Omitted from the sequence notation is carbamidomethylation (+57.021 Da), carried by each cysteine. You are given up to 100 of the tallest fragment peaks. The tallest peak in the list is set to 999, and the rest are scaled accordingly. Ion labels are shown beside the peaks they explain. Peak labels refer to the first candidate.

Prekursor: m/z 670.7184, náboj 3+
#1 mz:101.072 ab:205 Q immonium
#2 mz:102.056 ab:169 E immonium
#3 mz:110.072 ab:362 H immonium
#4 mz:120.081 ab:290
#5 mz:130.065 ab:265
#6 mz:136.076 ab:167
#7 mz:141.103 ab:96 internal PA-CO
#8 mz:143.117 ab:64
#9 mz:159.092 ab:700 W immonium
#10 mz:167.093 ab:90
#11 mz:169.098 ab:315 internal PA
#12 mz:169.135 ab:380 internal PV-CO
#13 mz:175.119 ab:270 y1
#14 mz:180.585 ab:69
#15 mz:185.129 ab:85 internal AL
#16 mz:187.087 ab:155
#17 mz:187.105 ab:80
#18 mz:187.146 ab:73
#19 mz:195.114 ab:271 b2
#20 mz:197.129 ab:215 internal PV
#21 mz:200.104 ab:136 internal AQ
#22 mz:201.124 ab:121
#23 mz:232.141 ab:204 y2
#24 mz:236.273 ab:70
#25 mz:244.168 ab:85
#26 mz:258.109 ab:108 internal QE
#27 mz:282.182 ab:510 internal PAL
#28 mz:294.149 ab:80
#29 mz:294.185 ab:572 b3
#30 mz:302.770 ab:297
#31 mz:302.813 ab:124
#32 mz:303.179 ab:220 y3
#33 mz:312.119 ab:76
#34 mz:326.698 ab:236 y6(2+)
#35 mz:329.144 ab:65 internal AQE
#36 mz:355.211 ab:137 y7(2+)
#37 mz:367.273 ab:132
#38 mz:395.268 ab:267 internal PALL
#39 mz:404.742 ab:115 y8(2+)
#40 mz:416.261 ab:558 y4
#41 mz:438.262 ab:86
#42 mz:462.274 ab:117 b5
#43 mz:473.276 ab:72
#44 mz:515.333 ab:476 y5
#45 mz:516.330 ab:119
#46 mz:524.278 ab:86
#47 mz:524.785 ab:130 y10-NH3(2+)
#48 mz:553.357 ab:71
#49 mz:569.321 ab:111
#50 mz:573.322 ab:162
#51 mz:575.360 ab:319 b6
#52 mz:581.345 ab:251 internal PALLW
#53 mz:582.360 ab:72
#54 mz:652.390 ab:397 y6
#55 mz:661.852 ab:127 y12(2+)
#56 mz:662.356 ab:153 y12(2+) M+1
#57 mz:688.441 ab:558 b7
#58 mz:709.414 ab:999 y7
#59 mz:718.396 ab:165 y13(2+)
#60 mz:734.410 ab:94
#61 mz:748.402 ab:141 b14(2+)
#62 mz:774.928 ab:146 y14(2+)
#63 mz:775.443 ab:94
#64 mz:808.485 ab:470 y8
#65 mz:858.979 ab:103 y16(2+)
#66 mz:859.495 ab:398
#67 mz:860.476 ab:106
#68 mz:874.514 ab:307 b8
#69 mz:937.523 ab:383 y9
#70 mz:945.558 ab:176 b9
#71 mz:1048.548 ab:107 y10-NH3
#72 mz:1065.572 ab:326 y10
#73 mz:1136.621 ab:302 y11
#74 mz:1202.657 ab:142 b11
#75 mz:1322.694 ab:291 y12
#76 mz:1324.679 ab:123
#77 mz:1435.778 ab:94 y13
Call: PPVPALLWAQEVGHVLAGR - 0.99
Modified residues: none; Chemical formula: C94H148N26O23; Mass error: +6.1 ppm; Intensity explained: 77%; Bonds covered: 16 of 18; Measured neutral mass: 2009.133 Da

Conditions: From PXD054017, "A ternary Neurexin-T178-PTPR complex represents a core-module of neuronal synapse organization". Organisms in this study: Mus musculus and Rattus norvegicus. Peptides were produced with trypsin as the protease. Fragmentation type: HCD.